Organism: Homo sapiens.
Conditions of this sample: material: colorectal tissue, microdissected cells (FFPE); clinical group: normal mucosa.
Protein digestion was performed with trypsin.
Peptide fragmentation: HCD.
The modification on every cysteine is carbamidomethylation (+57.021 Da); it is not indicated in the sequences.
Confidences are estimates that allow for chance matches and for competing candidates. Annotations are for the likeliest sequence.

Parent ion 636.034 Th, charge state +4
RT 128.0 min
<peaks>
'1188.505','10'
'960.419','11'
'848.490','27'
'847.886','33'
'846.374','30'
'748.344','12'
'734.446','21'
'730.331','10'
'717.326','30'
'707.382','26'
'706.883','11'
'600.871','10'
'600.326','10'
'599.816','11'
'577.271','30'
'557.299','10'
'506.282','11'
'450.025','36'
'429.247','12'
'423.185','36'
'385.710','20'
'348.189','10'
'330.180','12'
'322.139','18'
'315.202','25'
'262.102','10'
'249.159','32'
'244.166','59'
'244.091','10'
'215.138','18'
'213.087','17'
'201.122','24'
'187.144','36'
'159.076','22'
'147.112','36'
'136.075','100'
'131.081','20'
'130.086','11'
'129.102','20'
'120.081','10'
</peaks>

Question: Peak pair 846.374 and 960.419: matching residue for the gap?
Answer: Subtraction gives 114.045, which matches the residue mass of asparagine (N) (114.043).

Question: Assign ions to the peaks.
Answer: 147.112: y1 | 244.166: y2 | 315.202: y3 | 557.299: y5 | 717.326: y6 | 846.374: y7 | 960.419: y8 | 159.076: b2 | 322.139: b3 | 423.185: b4 | 748.344: b7 | 129.102: y1-H2O | 130.086: y1-NH3 | 730.331: b7-H2O | 131.081: a2 | 187.144: internal IT-CO | 213.087: internal PD | 215.138: internal IT | 244.091: internal NE | 136.075: Y immonium

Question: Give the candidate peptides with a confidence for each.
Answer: TGYTPDITGTSCVDLNECNQAPK (99%)